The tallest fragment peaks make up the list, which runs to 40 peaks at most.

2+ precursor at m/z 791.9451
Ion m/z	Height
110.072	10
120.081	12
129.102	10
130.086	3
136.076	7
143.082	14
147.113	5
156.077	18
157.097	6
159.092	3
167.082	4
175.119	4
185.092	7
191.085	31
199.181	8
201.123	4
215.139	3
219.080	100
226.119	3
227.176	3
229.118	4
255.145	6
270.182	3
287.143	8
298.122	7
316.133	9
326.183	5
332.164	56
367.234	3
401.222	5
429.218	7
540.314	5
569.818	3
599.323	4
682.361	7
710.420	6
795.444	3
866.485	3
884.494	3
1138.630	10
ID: SMIIPSMIGLTIAVH - 99%
Formula: C71H123N17O19S2
Theoretical neutral mass: 1581.8623 Da
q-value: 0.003
From protein: Small ribosomal subunit protein uS19 (rpsS, A0A191W6L9)
Protein's organism: Vibrio anguillarum
Explained peaks:
- 219.080: b2
- 332.164: b3
- 191.085: a2
- 156.077: y1
- 1138.630: y11
- 110.072: H immonium
- 316.133: int PSM
- 199.181: int II-CO
- 185.092: int PS
- 429.218: int IPSM
- 298.122: int PSM-H2O
- 157.097: int PS-CO
- 255.145: y2
- 710.420: y7
- 540.314: y5
- 326.183: y3
- 599.323: int PSMIGL
- 167.082: int PS-H2O
- 227.176: int II
- 569.818: y11^2
- 215.139: int LT

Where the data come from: The sample was obtained from Vibrio anguillarum. The protease here was trypsin. Spectra from Q Exactive, fragmentation method HCD.